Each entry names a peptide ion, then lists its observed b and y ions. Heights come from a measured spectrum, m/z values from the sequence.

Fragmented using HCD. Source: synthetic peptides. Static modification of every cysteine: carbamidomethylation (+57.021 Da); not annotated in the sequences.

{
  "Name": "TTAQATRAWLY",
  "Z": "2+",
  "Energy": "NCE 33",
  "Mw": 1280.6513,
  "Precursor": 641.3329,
  "mass": [182.081, 203.103, 274.140, 295.165, 401.214, 473.235, 494.254, 550.796, 708.383, 730.384, 801.421, 809.430, 880.468, 987.501, 1008.526, 1079.563, 1100.585],
  "I": [739, 460, 50, 380, 50, 50, 90, 130, 130, 160, 440, 410, 999, 829, 689, 939, 240],
  "ion": ["y_1", "b_2", "b_3", "y_2", "b_8^2+", "b_5", "b_9^2+", "b_10^2+", "y_5", "b_7", "b_8", "y_6", "y_7", "b_9", "y_8", "y_9", "b_10"]
}

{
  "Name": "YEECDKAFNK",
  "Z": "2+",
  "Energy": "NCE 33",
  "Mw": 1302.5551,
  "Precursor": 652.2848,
  "mass": [147.113, 261.156, 293.113, 408.224, 422.156, 441.711, 479.261, 506.232, 570.753, 582.186, 607.356, 697.213, 722.383, 825.308, 882.414, 896.345, 1011.456, 1043.414, 1140.499, 1157.457],
  "I": [300, 420, 999, 240, 180, 130, 360, 290, 270, 30, 310, 110, 260, 60, 569, 190, 959, 150, 280, 90],
  "ion": ["y_1", "y_2", "b_2", "y_3", "b_3", "y_7^2+", "y_4", "y_8^2+", "y_9^2+", "b_4", "y_5", "b_5", "y_6", "b_6", "y_7", "b_7", "y_8", "b_8", "y_9", "b_9"]
}

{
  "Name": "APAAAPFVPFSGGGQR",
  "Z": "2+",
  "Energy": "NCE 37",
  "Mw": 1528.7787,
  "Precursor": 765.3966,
  "mass": [169.097, 175.119, 240.134, 311.171, 360.199, 382.208, 403.201, 417.220, 474.242, 479.261, 561.274, 708.342, 805.395, 904.464, 1051.532, 1148.585, 1219.622, 1290.659, 1361.696],
  "I": [470, 80, 889, 799, 10, 170, 30, 20, 50, 10, 50, 30, 749, 90, 80, 999, 150, 70, 60],
  "ion": ["b_2", "y_1", "b_3", "b_4", "y_3", "b_5", "y_8^2+", "y_4", "y_5", "b_6", "y_6", "y_7", "y_8", "y_9", "y_10", "y_11", "y_12", "y_13", "y_14"]
}

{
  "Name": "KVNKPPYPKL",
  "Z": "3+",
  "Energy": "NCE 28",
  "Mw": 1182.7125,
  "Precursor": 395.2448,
  "mass": [132.102, 228.171, 260.197, 284.184, 309.186, 332.711, 342.214, 357.250, 357.713, 414.242, 421.760, 462.769, 470.309, 478.782, 520.313, 526.816, 528.316, 567.361, 617.366, 714.419, 827.477, 842.513, 924.530, 956.556],
  "I": [500, 62, 203, 140, 78, 62, 140, 999, 484, 94, 47, 94, 421, 140, 203, 125, 296, 62, 500, 905, 172, 94, 62, 78],
  "ion": ["y_1", "b_2", "y_2", "b_5^2+", "y_5^2+", "b_6^2+", "b_3", "y_3", "y_6^2+", "b_7^2+", "y_7^2+", "b_8^2+", "b_4", "y_8^2+", "y_4", "b_9^2+", "y_9^2+", "b_5", "y_5", "y_6", "b_7", "y_7", "b_8", "y_8"]
}

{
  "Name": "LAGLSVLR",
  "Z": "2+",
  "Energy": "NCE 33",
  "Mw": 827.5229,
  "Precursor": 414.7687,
  "mass": [175.119, 185.128, 242.150, 288.203, 387.271, 474.303, 587.388, 644.409, 715.446],
  "I": [130, 200, 130, 40, 40, 340, 80, 999, 609],
  "ion": ["y_1", "b_2", "b_3", "y_2", "y_3", "y_4", "y_5", "y_6", "y_7"]
}

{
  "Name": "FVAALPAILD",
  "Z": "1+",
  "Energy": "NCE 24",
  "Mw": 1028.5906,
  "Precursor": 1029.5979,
  "mass": [318.181, 360.213, 389.218, 502.302, 528.303, 599.355, 641.387, 670.392, 712.424, 783.461, 896.560],
  "I": [20, 10, 120, 270, 999, 50, 100, 240, 50, 420, 140],
  "ion": ["b_3", "y_3", "b_4", "b_5", "y_5", "b_6", "y_6", "b_7", "y_7", "y_8", "b_9"]
}

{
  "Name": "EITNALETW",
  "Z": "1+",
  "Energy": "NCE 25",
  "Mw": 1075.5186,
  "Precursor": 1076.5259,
  "mass": [205.097, 306.145, 344.182, 435.187, 458.225, 529.262, 642.346, 771.388, 872.436],
  "I": [61, 347, 61, 102, 61, 347, 999, 591, 877],
  "ion": ["y_1", "y_2", "b_3", "y_3", "b_4", "b_5", "b_6", "b_7", "b_8"]
}

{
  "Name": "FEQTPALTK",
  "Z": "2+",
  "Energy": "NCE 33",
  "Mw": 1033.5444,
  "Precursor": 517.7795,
  "mass": [147.113, 248.160, 265.171, 277.118, 361.245, 405.177, 432.282, 506.225, 529.334, 630.382, 758.441, 887.483],
  "I": [220, 310, 110, 400, 260, 100, 90, 20, 999, 460, 430, 210],
  "ion": ["y_1", "y_2", "y_5^2+", "b_2", "y_3", "b_3", "y_4", "b_4", "y_5", "y_6", "y_7", "y_8"]
}

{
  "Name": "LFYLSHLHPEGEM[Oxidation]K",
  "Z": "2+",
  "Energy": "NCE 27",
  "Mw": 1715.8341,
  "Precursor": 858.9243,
  "mass": [261.160, 294.148, 424.223, 480.212, 590.774, 706.308, 728.848, 761.398, 785.872, 802.382, 843.367, 874.482, 956.451, 1011.541, 1093.510, 1180.542, 1293.626, 1423.700, 1456.689],
  "I": [430, 240, 390, 200, 200, 999, 420, 330, 270, 320, 330, 589, 190, 999, 300, 390, 150, 240, 150],
  "ion": ["b_2", "y_2", "b_3", "y_4", "y_10^2+", "y_6", "y_12^2+", "b_6", "b_13^2+", "y_13^2+", "y_7", "b_7", "y_8", "b_8", "y_9", "y_10", "y_11", "b_12", "y_12"]
}

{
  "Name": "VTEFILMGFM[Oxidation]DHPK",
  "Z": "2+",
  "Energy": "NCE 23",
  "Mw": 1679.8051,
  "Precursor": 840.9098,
  "mass": [147.113, 244.166, 330.166, 477.234, 496.251, 590.318, 602.796, 643.287, 676.331, 703.403, 740.852, 790.355, 791.376, 834.443, 847.377, 978.417, 1091.501, 1204.585, 1351.654, 1437.654],
  "I": [60, 330, 110, 390, 140, 370, 100, 120, 350, 260, 360, 130, 320, 290, 999, 869, 819, 310, 180, 280],
  "ion": ["y_1", "y_2", "b_3", "b_4", "y_4", "b_5", "y_10^2+", "y_5", "y_11^2+", "b_6", "y_12^2+", "y_6", "y_13^2+", "b_7", "y_7", "y_8", "y_9", "y_10", "y_11", "b_12"]
}

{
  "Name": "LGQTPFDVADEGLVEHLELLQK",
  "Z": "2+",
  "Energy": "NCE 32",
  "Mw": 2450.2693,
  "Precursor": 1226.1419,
  "mass": [147.113, 171.113, 275.171, 299.171, 388.255, 400.219, 501.340, 630.382, 644.340, 743.466, 759.367, 846.962, 858.436, 880.525, 904.475, 911.455, 975.976, 1009.568, 1026.536, 1044.500, 1077.060, 1108.636, 1173.542, 1221.720, 1278.742, 1407.784, 1522.811, 1593.848, 1692.917, 1807.944, 1950.944],
  "I": [74, 148, 308, 789, 506, 654, 469, 395, 86, 271, 160, 74, 210, 579, 123, 86, 62, 555, 999, 136, 210, 345, 49, 123, 493, 518, 407, 801, 259, 123, 74],
  "ion": ["y_1", "b_2", "y_2", "b_3", "y_3", "b_4", "y_4", "y_5", "b_6", "y_6", "b_7", "y_15^2+", "b_8", "y_7", "y_16^2+", "b_17^2+", "b_18^2+", "y_8", "y_18^2+", "b_10", "y_19^2+", "y_9", "b_11", "y_10", "y_11", "y_12", "y_13", "y_14", "y_15", "y_16", "b_18"]
}

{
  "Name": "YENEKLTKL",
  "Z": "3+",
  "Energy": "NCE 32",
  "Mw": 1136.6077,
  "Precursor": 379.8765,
  "mass": [132.102, 260.197, 293.113, 361.245, 389.193, 407.156, 423.258, 439.716, 474.329, 487.779, 602.424, 664.294, 731.466, 845.509],
  "I": [999, 609, 240, 490, 120, 90, 180, 380, 270, 120, 260, 60, 150, 60],
  "ion": ["y_1", "y_2", "b_2", "y_3", "b_6^2+", "b_3", "y_7^2+", "b_7^2+", "y_4", "y_8^2+", "y_5", "b_5", "y_6", "y_7"]
}